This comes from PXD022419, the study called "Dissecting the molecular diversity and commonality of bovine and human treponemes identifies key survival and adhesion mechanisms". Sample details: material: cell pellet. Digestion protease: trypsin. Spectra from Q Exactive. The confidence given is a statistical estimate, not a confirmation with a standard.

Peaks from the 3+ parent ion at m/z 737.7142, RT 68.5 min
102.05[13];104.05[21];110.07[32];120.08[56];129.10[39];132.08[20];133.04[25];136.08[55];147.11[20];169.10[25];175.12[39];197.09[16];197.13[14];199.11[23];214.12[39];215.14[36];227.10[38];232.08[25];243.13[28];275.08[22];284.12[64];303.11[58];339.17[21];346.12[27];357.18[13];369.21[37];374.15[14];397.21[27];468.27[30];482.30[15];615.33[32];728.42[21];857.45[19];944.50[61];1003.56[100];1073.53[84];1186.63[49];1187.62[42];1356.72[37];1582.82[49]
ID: VNC(cam)AALPEGLLESELFGHVR [confident]
PTMs: carbamidomethylation on C3 | Formula: C97H155N27O30S | Monoisotopic mass: 2210.1154 Da | Precursor error: +2.4 ppm | Bond coverage: 12 of 19 | Source protein: GAF domain-containing protein (FUT82_07225, A0A0B7GTQ0) | Protein positions: 250-269 | Neutral mass: 2210.121 Da
Ions assigned:
102.05: imm E
110.07: imm H
120.08: imm F
133.04: imm C(cam)
175.12: y1
197.09: b2-NH3
199.11: internal-PE-CO
214.12: b2
215.14: internal-LE-CO
227.10: internal-PE
232.08: internal-C(cam)A
243.13: internal-LE
275.08: internal-NC(cam)
284.12: internal-PEG
303.11: internal-C(cam)AA
346.12: internal-NC(cam)A
374.15: b3
397.21: internal-LPEG
468.27: y4
615.33: y5
728.42: y6
857.45: y7
944.50: y8
1073.53: y9
1186.63: y10
1356.72: y12
1582.82: y14